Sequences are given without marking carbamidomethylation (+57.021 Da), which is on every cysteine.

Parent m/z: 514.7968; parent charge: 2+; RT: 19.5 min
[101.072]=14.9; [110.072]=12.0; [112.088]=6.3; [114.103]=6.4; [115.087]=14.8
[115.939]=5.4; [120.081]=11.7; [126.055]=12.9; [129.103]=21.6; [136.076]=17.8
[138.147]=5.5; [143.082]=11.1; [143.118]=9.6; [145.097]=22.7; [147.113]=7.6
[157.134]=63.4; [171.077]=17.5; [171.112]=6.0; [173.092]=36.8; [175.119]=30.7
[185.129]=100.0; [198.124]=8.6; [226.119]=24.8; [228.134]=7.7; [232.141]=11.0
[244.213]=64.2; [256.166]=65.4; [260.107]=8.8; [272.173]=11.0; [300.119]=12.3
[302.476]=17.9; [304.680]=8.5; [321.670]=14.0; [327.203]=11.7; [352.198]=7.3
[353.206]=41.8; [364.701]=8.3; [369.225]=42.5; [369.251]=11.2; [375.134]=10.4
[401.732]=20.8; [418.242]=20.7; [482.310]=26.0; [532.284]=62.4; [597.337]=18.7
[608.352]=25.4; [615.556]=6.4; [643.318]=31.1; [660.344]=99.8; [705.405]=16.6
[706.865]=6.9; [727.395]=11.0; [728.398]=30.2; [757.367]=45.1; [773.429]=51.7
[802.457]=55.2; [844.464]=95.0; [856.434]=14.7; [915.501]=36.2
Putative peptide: LAALQNSVGR
Confidence: very high
Precursor error: +1.6 ppm
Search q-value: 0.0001
Neutral mass: 1027.579 Da
Residues whose order the peaks leave open: S7-V8
Annotated peaks: y(1) = 175.119; y(2) = 232.141; y(4) = 418.242; y(5) = 532.284; y(6) = 660.344; y(7) = 773.429; y(8) = 844.464; y(9) = 915.501; b(2) = 185.129; b(3) = 256.166; b(4) = 369.251; y(6)-17 = 643.318; y(6)-18^2+ = 321.670; a(2) = 157.134; internal-AA-28 = 115.087; internal-AA = 143.082; immonium Q = 101.072; immonium R-17 = 112.088

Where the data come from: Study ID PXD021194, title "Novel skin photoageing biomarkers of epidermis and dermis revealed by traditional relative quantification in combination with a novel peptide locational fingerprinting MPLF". The sample material stems from Homo sapiens. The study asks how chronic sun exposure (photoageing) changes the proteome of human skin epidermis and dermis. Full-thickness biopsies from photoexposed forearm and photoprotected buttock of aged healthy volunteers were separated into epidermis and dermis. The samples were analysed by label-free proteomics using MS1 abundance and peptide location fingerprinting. Proteolytic enzyme: trypsin. The spectra were recorded on Q Exactive.